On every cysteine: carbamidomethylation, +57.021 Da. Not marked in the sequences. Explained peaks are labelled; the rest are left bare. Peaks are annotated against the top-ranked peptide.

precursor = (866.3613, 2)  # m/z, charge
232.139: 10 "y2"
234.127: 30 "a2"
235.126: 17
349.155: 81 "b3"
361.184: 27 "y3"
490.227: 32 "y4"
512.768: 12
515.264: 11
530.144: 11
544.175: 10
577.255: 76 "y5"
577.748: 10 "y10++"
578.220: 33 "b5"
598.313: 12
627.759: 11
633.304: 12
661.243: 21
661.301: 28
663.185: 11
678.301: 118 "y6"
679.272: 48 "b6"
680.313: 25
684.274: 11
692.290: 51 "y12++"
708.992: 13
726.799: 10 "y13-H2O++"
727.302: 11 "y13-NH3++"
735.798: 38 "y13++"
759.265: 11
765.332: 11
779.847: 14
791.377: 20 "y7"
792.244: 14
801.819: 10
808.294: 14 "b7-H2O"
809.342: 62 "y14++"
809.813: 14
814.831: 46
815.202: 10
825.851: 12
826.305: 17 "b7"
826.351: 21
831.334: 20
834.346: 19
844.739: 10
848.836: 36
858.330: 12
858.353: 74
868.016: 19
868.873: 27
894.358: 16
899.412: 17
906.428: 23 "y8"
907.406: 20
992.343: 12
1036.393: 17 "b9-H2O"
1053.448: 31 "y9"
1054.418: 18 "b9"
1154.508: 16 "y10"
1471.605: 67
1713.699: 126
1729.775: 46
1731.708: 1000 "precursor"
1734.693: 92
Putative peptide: NFSNDTM(ox)DITSEEGR, near certain, 99%
PTMs: oxidation on M7
Elemental formula: C68H106N20O31S
Mass error: +1.6 ppm
Bond coverage: 12 of 14
Protein match: Anaerobic ribonucleoside-triphosphate reductase (Amuc_0862, B2UQG0)
Protein's organism: Akkermansia muciniphila
Measured neutral mass: 1730.708 Da

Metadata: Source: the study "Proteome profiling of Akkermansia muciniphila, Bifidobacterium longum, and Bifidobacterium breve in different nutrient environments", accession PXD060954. Species of origin: Akkermansia muciniphila ATCC BAA-835. Enzymatic digestion was performed using trypsin. Instrument: timsTOF Pro.